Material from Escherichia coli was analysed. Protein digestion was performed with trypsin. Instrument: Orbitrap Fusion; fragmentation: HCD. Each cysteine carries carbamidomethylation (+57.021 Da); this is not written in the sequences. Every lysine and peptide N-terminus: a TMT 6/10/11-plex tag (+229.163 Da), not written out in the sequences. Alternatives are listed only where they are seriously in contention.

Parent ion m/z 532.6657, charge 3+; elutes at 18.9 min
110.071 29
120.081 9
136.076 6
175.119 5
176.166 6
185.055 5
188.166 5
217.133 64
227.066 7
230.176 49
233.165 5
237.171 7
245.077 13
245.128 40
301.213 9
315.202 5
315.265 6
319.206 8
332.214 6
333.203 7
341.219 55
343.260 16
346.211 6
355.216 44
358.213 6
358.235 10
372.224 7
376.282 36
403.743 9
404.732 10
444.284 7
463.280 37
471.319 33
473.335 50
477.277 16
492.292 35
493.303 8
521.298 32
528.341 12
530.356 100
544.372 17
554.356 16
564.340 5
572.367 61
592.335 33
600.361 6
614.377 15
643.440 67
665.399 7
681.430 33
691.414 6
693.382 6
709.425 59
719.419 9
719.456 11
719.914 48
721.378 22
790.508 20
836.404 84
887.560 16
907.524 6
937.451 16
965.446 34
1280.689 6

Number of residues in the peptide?
The peptide has 10 residues.

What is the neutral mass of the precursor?
A neutral mass of 1594.975 Da follows from (m/z − 1.00728) × 3.

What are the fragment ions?
376.282	y1 +K
473.335	y2 +P
237.171	y2^2+
530.356	y3 +G
643.440	y4 +L
790.508	y5 +F
887.560	y6 +P
444.284	y6^2+
343.260	b1 +L
471.319	b2 +Q
572.367	b3 +T
709.425	b4 +H
355.216	b4^2+
403.743	b5^2+ +P
477.277	b6^2+ +F
554.356	b3-H2O
691.414	b4-H2O
346.211	b4-H2O^2+
315.265	a1
544.372	a3
681.430	a4
110.071	immonium H
120.081	immonium F

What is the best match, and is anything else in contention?
LQTHPFLGPK
Certainty: very strong